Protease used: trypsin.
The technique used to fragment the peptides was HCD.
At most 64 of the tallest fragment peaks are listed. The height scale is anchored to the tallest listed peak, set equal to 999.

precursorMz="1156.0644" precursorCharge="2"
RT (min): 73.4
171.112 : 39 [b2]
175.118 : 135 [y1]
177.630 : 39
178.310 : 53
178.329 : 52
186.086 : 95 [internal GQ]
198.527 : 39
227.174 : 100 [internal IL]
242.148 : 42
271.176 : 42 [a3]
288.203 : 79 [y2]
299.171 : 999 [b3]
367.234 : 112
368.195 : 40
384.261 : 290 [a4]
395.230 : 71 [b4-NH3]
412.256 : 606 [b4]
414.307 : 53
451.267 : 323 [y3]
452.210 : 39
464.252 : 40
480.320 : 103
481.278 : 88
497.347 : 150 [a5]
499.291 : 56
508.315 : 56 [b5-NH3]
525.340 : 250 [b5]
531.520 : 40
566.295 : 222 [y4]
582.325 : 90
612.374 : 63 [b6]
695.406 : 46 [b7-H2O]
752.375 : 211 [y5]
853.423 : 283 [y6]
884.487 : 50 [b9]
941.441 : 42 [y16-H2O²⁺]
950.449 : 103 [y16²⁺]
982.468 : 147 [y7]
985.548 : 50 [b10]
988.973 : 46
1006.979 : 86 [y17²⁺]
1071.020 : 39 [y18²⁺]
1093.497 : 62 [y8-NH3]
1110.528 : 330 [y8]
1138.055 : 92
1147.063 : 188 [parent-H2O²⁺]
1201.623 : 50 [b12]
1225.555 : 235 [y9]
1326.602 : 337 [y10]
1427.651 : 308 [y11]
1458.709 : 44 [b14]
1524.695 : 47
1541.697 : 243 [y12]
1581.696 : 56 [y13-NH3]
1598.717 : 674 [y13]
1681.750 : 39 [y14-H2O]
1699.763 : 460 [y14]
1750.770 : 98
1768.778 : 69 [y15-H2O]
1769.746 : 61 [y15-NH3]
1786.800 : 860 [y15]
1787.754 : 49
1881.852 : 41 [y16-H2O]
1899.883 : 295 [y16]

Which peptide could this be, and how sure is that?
{"IGQILSTGNTTDQETWDYLR": "99%"}